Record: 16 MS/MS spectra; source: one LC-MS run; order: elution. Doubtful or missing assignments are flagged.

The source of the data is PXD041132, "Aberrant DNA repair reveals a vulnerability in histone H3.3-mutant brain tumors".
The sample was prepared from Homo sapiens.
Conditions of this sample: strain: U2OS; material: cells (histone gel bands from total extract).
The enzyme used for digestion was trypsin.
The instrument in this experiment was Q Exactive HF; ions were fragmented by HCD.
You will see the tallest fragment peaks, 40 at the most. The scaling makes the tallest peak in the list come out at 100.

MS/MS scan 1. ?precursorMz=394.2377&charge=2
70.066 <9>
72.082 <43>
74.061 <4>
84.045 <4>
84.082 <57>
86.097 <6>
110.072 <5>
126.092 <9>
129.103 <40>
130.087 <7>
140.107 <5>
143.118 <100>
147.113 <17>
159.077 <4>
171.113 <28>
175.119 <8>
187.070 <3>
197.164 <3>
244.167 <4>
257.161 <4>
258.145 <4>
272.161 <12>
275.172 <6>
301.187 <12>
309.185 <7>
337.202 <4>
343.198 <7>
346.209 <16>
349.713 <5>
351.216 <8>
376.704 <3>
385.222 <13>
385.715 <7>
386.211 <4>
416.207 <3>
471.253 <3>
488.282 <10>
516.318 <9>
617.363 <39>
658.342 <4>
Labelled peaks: 147.113 [y1 +K], 516.318 [y5], 272.161 [b2 +SK(+56.03)], 343.198 [b3 +A], 471.253 [b4 +Q], 129.103 [y1-H2O], 130.087 [y1-NH3], 244.167 [a2], 72.082 [V immonium], 84.045 [Q-NH3 immonium], 84.082 [K-NH3 immonium]
Candidates: {"SK(+56.03)AQVAK": 0.45, "none of these": 0.55}
Observed mass: 786.461 Da

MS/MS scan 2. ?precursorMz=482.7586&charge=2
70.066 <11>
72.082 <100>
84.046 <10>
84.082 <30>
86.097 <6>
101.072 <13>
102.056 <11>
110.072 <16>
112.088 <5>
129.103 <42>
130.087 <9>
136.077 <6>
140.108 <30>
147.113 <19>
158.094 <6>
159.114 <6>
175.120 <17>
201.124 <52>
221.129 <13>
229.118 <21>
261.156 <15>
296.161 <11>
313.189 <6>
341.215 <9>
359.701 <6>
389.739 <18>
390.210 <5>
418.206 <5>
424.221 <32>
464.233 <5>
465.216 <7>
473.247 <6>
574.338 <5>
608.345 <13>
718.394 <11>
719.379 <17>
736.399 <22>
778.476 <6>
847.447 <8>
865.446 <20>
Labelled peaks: 147.113 [y1 +K], 261.156 [y2 +N], 424.221 [y3 +Y], 608.345 [y4 +K(+56.03)], 736.399 [y5 +Q], 865.446 [y6 +E], 229.118 [b2 +VE], 129.103 [y1-H2O], 130.087 [y1-NH3], 296.161 [y4-NH3^2], 719.379 [y5-NH3], 847.447 [y6-H2O], 201.124 [a2], 313.189 [int. QK(+56.03)], 72.082 [V immonium], 84.046 [E-H2O immonium], 84.082 [K-NH3 immonium], 101.072 [Q immonium], 102.056 [E immonium], 136.077 [Y immonium]
Candidates: {"VEQK(+56.03)YNK": 0.90}
Modifications: propionylation on K4; Precursor error: +0.1 ppm; Explained intensity: 70%; Observed mass: 963.503 Da; Order taken from the database: none

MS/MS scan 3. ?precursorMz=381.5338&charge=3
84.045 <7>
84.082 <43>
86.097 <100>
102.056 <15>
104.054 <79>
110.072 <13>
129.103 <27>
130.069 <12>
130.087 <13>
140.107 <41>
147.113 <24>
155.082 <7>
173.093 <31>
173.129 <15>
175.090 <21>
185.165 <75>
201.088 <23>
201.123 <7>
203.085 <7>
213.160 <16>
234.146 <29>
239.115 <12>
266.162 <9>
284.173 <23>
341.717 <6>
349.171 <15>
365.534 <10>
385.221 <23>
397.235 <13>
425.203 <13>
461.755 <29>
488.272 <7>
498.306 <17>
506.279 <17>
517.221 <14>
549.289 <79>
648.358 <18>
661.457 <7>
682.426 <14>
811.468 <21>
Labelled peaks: 147.113 [y1 +K], 284.173 [y2 +H], 385.221 [y3 +T], 498.306 [y4 +L], 682.426 [y5 +K(+56.03)], 341.717 [y5^2], 811.468 [y6 +E], 506.279 [y8^2 +AE], 203.085 [b2 +MA], 129.103 [y1-H2O], 130.087 [y1-NH3], 266.162 [y2-H2O], 397.235 [y6-H2O^2], 461.755 [y7-H2O^2], 175.090 [a2], 173.093 [int. AE-CO], 201.088 [int. AE], 239.115 [int. TH], 84.045 [E-H2O immonium], 84.082 [K-NH3 immonium], 86.097 [L/I immonium], 102.056 [E immonium], 104.054 [M immonium], 110.072 [H immonium]
Candidates: {"MAEEK(+56.03)LTHK": 0.90}
Modifications: propionylation on K5; Precursor error: -0.5 ppm; Explained intensity: 62%; Observed mass: 1141.580 Da; Order taken from the database: none

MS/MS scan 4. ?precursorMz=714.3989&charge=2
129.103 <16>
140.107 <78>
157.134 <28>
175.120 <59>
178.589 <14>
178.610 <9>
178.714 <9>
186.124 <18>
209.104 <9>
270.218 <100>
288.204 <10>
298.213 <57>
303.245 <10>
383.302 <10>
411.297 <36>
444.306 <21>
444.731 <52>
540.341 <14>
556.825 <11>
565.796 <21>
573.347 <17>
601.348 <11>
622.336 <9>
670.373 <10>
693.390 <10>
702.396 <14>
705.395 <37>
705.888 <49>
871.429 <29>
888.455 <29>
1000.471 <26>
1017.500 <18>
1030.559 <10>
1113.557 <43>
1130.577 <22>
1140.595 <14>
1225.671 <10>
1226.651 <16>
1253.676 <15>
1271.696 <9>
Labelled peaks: 175.120 [y1 +R], 288.204 [y2 +L], 444.306 [y3 +R], 573.347 [y4 +E], 702.396 [y5 +E], 888.455 [y7 +GE], 444.731 [y7^2], 1017.500 [y8 +E], 1130.577 [y9 +L], 565.796 [y9^2], 622.336 [y10^2 +L], 298.213 [b2 +K(+56.03)L], 411.297 [b3 +L], 540.341 [b4 +E], 1140.595 [b9], 1253.676 [b10 +L], 871.429 [y7-NH3], 1000.471 [y8-NH3], 1113.557 [y9-NH3], 1226.651 [y10-NH3], 157.134 [a1], 270.218 [a2], 383.302 [a3], 705.395 [precursor-H2O^2], 705.888 [precursor-NH3^2]
Candidates: {"K(+56.03)LLEGEEERLR": 0.75, "(+56.03)-KLLEGEEERLR": 0.15}
Observed mass: 1426.783 Da

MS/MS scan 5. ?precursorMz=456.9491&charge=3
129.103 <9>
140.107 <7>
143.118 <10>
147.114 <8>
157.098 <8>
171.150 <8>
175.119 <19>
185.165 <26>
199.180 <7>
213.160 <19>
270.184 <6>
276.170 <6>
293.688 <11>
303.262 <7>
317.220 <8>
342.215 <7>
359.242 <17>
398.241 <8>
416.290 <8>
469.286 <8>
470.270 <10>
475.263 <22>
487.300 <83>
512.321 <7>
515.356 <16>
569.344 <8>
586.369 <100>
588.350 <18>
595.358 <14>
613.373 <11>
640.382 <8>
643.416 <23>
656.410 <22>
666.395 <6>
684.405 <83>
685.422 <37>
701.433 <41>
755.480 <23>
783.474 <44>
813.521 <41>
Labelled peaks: 175.119 [y1 +R], 359.242 [y2 +K(+56.03)], 487.300 [y3 +Q], 586.369 [y4 +V], 293.688 [y4^2], 512.321 [b4], 613.373 [b5 +T], 684.405 [b6 +A], 783.474 [b7 +V], 342.215 [y2-NH3], 469.286 [y3-H2O], 470.270 [y3-NH3], 569.344 [y4-NH3], 595.358 [b5-H2O], 666.395 [b6-H2O], 656.410 [a6], 755.480 [a7], 270.184 [int. AVV], 398.241 [int. AVVQ]
Candidates: {"IRELTAVVQK(+56.03)R": 0.90}
Modifications: propionylation on K10; Precursor error: +0.4 ppm; Explained intensity: 59%; Observed mass: 1367.825 Da; Order taken from the database: I1-L4

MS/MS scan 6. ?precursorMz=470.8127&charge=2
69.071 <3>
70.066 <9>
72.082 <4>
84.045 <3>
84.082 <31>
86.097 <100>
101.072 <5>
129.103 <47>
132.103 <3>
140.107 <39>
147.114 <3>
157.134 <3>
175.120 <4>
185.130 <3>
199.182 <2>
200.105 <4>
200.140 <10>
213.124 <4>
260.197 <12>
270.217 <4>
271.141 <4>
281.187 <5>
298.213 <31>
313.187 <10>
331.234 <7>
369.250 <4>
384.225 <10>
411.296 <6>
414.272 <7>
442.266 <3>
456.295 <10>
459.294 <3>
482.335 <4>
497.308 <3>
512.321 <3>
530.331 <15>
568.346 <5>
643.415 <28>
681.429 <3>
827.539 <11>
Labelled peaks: 132.103 [y1 +L], 260.197 [y2 +K], 331.234 [y3 +A], 459.294 [y4 +Q], 530.331 [y5 +A], 643.415 [y6 +L], 827.539 [y7 +K(+56.03)], 414.272 [y7^2], 298.213 [b2 +IK(+56.03)], 411.296 [b3 +L], 482.335 [b4 +A], 681.429 [b6 +QA], 442.266 [y4-NH3], 281.187 [b2-NH3], 270.217 [a2], 157.134 [int. LA-CO], 185.130 [int. LA], 200.105 [int. AQ], 200.140 [int. AK], 271.141 [int. AQA], 313.187 [int. LAQ], 369.250 [int. K(+56.03)LA], 384.225 [int. LAQA], 497.308 [int. K(+56.03)LAQ], 84.045 [Q-NH3 immonium], 84.082 [K-NH3 immonium], 86.097 [L/I immonium], 101.072 [Q immonium]
Candidates: {"IK(+56.03)LAQAKL": 0.90}
Modifications: propionylation on K2; Precursor error: -0.9 ppm; Explained intensity: 71%; Observed mass: 939.611 Da; Order taken from the database: none

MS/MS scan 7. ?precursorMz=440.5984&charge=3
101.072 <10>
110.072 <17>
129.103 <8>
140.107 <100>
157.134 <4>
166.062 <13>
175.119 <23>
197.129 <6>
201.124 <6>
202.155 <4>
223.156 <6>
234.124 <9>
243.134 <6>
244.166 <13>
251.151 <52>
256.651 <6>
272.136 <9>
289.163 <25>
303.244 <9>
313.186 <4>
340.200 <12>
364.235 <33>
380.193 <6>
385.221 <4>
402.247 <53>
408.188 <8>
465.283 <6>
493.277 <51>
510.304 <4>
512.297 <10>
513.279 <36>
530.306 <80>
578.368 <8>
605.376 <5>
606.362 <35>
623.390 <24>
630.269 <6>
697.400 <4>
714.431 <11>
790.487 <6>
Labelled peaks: 175.119 [y1 +R], 289.163 [y2 +N], 402.247 [y3 +L], 530.306 [y4 +Q], 714.431 [y5 +K(+56.03)], 251.151 [b2 +IH], 364.235 [b3 +L], 493.277 [b4 +E], 606.362 [b5 +I], 790.487 [b6 +K(+56.03)], 272.136 [y2-NH3], 385.221 [y3-NH3], 512.297 [y4-H2O], 513.279 [y4-NH3], 697.400 [y5-NH3], 223.156 [a2], 465.283 [a4], 578.368 [a5], 243.134 [int. LE], 313.186 [int. K(+56.03)Q], 380.193 [int. HLE], 101.072 [Q immonium], 110.072 [H immonium]
Candidates: {"IHLEIK(+56.03)QLNR": 0.90}
Modifications: propionylation on K6; Precursor error: +0.9 ppm; Explained intensity: 68%; Observed mass: 1318.773 Da; Order taken from the database: I1-H2

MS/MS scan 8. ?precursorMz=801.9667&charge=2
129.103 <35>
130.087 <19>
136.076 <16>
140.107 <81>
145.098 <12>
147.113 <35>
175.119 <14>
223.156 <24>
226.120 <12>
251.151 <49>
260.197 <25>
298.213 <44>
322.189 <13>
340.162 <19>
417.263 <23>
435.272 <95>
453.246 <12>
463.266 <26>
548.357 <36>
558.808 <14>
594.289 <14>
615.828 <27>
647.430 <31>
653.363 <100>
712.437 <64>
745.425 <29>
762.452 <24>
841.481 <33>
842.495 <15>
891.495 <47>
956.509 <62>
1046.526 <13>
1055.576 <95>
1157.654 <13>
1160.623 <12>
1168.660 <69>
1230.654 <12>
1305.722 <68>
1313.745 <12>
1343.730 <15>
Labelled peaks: 147.113 [y1 +K], 260.197 [y2 +I], 712.437 [y6], 841.481 [y7 +E], 956.509 [y8 +D], 1055.576 [y9 +V], 1168.660 [y10 +L], 1305.722 [y11 +H], 653.363 [y11^2], 745.425 [y12^2 +K(+56.03)], 298.213 [b2 +LK(+56.03)], 435.272 [b3 +H], 548.357 [b4 +L], 647.430 [b5 +V], 762.452 [b6 +D], 891.495 [b7 +E], 558.808 [b9^2 +PQ], 1230.654 [b10 +N], 615.828 [b10^2], 1343.730 [b11 +L], 129.103 [y1-H2O], 130.087 [y1-NH3], 417.263 [b3-H2O], 223.156 [int. HL-CO], 226.120 [int. PQ], 251.151 [int. HL], 322.189 [int. K(+56.03)H], 340.162 [int. PQN], 453.246 [int. PQNL]
Candidates: {"LK(+56.03)HLVDEPQNLIK": 0.90}
Modifications: propionylation on K2; Precursor error: +3.0 ppm; Explained intensity: 83%; Observed mass: 1601.919 Da; Order taken from the database: P8-Q9

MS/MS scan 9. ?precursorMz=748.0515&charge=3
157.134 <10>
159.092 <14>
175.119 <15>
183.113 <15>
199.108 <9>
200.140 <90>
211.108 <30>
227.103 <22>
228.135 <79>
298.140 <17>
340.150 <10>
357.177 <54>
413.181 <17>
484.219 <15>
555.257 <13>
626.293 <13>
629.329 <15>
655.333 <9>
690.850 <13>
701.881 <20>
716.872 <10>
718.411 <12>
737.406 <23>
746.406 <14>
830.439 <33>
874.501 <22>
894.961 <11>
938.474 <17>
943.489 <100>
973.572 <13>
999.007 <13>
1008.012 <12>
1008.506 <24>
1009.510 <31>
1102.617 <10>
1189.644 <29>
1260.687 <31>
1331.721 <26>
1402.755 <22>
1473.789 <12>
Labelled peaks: 746.406 [y6], 874.501 [y7 +K], 973.572 [y8 +V], 1102.617 [y9 +E], 1189.644 [y10 +S], 1260.687 [y11 +A], 1331.721 [y12 +A], 1402.755 [y13 +A], 701.881 [y13^2], 1473.789 [y14 +A], 737.406 [y14^2], 830.439 [y15^2 +W], 894.961 [y16^2 +E], 943.489 [y17^2 +P], 629.329 [y17^3], 1008.012 [y18^2 +E], 228.135 [b2 +NL], 357.177 [b3 +E], 999.007 [y18-H2O^2], 211.108 [b2-NH3], 340.150 [b3-NH3], 200.140 [a2], 199.108 [int. EP-CO], 227.103 [int. EP], 413.181 [int. PEW], 484.219 [int. PEWA], 555.257 [int. PEWAA], 626.293 [int. PEWAAA], 159.092 [W immonium], 1008.506 [y18^2 13C]
Candidates: {"NLEPEWAAAASEVKEQTK(+56.03)GK": 0.80, "none of these": 0.20}
Observed mass: 2241.133 Da

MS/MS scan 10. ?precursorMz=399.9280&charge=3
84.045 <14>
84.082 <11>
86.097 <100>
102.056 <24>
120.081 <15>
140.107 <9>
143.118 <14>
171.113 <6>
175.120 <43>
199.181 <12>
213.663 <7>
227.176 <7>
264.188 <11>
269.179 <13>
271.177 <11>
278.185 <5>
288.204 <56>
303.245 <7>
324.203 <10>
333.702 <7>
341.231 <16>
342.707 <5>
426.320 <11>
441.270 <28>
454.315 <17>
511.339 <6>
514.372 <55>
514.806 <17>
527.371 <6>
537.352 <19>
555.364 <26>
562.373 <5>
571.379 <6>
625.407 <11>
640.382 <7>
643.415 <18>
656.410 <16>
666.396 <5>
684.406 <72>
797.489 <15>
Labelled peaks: 175.120 [y1 +R], 288.204 [y2 +L], 514.372 [y4 +LL], 643.415 [y5 +E], 341.231 [b2 +K(+56.03)R], 454.315 [b3 +L], 555.364 [b4 +T], 278.185 [b4^2], 684.406 [b5 +E], 342.707 [b5^2], 797.489 [b6 +L], 271.177 [y2-NH3], 625.407 [y5-H2O], 324.203 [b2-NH3], 537.352 [b4-H2O], 269.179 [b4-H2O^2], 666.396 [b5-H2O], 333.702 [b5-H2O^2], 426.320 [a3], 527.371 [a4], 656.410 [a5], 199.181 [int. LL-CO], 227.176 [int. LL], 84.045 [E-H2O immonium], 86.097 [L/I immonium], 102.056 [E immonium]
Candidates: {"K(+56.03)RLTELLLR": 0.65, "(+56.03)-KRLTELLLR": 0.25}
Observed mass: 1196.762 Da

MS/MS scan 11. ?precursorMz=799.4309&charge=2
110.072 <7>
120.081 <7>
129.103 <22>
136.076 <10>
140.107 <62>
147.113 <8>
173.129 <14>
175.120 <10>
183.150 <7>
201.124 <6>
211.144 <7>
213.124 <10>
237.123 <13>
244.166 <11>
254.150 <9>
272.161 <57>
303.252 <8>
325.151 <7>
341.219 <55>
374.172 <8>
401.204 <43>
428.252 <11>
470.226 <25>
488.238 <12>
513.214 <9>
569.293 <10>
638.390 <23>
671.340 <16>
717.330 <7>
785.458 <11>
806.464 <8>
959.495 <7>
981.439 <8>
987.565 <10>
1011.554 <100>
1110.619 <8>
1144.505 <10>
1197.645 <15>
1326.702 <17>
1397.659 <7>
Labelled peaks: 147.113 [y1 +K], 244.166 [y2 +P], 341.219 [y3 +P], 428.252 [y4 +S], 638.390 [y6 +PL], 785.458 [y7 +F], 1011.554 [y9 +PE], 1110.619 [y10 +V], 1197.645 [y11 +S], 1326.702 [y12 +E], 272.161 [b2 +SK(+56.03)], 401.204 [b3 +E], 488.238 [b4 +S], 129.103 [y1-H2O], 254.150 [b2-H2O], 470.226 [b4-H2O], 569.293 [b5-H2O], 173.129 [int. LS-CO], 183.150 [int. PL-CO], 201.124 [int. LS], 211.144 [int. PL], 374.172 [int. PEF], 671.340 [int. PEFPLS], 120.081 [F immonium]
Candidates: {"SK(+56.03)ESVPEFPLSPPK": 0.90}
Modifications: propionylation on K2; Precursor error: +4.6 ppm; Explained intensity: 73%; Observed mass: 1596.847 Da; Order taken from the database: S1-K2, P6-E7, P9-L10

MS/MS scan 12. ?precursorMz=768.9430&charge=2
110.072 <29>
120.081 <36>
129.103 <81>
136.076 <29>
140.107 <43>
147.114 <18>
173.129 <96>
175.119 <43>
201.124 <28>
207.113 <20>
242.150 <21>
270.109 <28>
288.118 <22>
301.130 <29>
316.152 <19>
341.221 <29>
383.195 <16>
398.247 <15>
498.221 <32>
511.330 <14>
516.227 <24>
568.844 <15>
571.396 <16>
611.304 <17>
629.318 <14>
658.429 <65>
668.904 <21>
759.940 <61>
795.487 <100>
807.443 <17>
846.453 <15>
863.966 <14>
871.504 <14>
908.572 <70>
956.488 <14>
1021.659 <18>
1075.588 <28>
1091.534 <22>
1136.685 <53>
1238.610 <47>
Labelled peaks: 175.119 [y1 +R], 571.396 [y4 +IVK(+56.03)], 658.429 [y5 +S], 795.487 [y6 +H], 398.247 [y6^2], 908.572 [y7 +L], 1021.659 [y8 +I], 511.330 [y8^2], 1136.685 [y9 +D], 568.844 [y9^2], 668.904 [y11^2 +SI], 288.118 [b3 +EAS], 516.227 [b5 +ID], 629.318 [b6 +I], 270.109 [b3-H2O], 383.195 [b4-H2O], 498.221 [b5-H2O], 611.304 [b6-H2O], 759.940 [precursor-H2O^2], 173.129 [int. SI-CO], 201.124 [int. SI], 316.152 [int. SID], 110.072 [H immonium]
Candidates: {"EASIDILHSIVK(+56.03)R": 0.85, "none of these": 0.15}
Modifications: propionylation on K12; Precursor error: +2.8 ppm; Explained intensity: 63%; Observed mass: 1535.871 Da; Order taken from the database: E1-A2, I10-K12

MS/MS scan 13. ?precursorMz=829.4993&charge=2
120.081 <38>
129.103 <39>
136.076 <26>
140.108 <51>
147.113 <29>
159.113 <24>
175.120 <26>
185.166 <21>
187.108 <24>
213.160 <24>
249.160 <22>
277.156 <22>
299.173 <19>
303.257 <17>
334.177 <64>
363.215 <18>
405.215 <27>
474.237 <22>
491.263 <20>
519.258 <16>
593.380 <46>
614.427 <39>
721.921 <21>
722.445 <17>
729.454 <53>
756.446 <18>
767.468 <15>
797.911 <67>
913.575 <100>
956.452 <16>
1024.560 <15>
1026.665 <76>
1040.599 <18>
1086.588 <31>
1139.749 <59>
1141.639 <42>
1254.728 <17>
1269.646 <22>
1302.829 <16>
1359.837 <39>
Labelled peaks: 147.113 [y1 +K], 614.427 [y5], 729.454 [y6 +D], 913.575 [y7 +K(+56.03)], 1026.665 [y8 +I], 1139.749 [y9 +L], 1359.837 [y11 +GY], 299.173 [b3 +IGQ], 519.258 [b5 +GY], 756.446 [b13^2], 129.103 [y1-H2O], 491.263 [a5], 334.177 [int. GYL], 136.076 [Y immonium]
Candidates: {"IGQGYLIK(+56.03)DGK(+56.03)LIK": 0.90}
Modifications: propionylation on K8 and propionylation on K11; Precursor error: +1.6 ppm; Explained intensity: 47%; Observed mass: 1656.984 Da; Order taken from the database: I1-Q3, G4-Y5, G10-I13

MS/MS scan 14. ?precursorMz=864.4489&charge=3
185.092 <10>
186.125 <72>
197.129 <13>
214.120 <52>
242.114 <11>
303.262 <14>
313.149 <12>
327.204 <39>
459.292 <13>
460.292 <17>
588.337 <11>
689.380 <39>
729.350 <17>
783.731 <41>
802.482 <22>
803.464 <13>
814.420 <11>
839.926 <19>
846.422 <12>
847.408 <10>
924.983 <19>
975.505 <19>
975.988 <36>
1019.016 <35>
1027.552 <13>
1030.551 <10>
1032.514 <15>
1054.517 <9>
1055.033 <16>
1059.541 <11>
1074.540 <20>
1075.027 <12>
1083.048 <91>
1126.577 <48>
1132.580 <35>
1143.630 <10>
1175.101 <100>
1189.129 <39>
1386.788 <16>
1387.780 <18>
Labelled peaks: 459.292 [y3 +K(+56.03)QK], 588.337 [y4 +E], 689.380 [y5 +T], 802.482 [y6 +L], 1143.630 [y9 +NNL], 975.988 [y15^2], 1032.514 [y16^2 +L], 1083.048 [y17^2 +T], 1132.580 [y18^2 +V], 1189.129 [y19^2 +L], 214.120 [b2 +NV], 327.204 [b3 +L], 803.464 [b7], 1074.540 [y17-NH3^2], 186.125 [a2]
Candidates: {"NVLVTLYERDEDNNLLTEK(+56.03)QK via the M+1 peak": 0.70, "NVLVTLYERDEDNNLLTEKQK(+56.03) via the M+1 peak": 0.05, "none of these": 0.25}
Observed mass: 2590.325 Da (M+1 peak)

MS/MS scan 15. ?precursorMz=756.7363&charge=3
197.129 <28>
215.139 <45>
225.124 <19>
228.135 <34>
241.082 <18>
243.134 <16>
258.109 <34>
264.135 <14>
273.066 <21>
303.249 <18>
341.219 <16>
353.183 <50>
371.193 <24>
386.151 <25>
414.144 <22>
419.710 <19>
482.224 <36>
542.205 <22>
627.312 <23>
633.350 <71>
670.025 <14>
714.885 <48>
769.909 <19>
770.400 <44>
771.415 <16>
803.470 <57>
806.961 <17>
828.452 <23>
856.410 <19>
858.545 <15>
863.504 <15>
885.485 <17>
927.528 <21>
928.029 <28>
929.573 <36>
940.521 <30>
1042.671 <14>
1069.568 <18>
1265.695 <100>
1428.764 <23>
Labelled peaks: 803.470 [y6], 940.521 [y7 +H], 1069.568 [y8 +E], 1265.695 [y10 +PV], 633.350 [y10^2], 1428.764 [y11 +Y], 714.885 [y11^2], 828.452 [y13^2 +VQ], 243.134 [b2 +EL], 371.193 [b3 +Q], 769.909 [y12-H2O^2], 770.400 [y12-NH3^2], 225.124 [b2-H2O], 353.183 [b3-H2O], 482.224 [b4-H2O], 215.139 [a2], 197.129 [int. PV], 228.135 [int. VQ], 258.109 [int. QE], 341.219 [int. LVQ]
Candidates: {"ELQELVQYPVEHPDK(+56.03)FLK": 0.35, "ELQELVQYPVEHPDKFLK(+56.03)": 0.05, "none of these": 0.60}
Observed mass: 2267.187 Da

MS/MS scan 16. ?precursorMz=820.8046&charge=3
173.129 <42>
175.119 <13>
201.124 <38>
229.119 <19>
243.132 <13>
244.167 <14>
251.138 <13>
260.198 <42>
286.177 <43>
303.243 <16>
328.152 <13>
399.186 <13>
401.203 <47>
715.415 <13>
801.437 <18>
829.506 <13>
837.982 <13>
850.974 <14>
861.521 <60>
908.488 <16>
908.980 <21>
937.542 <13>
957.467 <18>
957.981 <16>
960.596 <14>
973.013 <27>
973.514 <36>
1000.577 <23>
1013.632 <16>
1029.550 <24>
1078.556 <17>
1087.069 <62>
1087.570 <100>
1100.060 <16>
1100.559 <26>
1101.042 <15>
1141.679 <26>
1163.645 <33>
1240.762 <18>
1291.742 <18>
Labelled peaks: 861.521 [y8], 960.596 [y9 +V], 837.982 [y15^2], 201.124 [b2 +SI], 1240.762 [y11-NH3], 173.129 [a2]
Candidates: {"SIQADGLVWGSSK(+56.03)LVPVGYGIKK via the M+2 peak": 0.40, "none of these": 0.60}
Observed mass: 2459.392 Da (M+2 peak)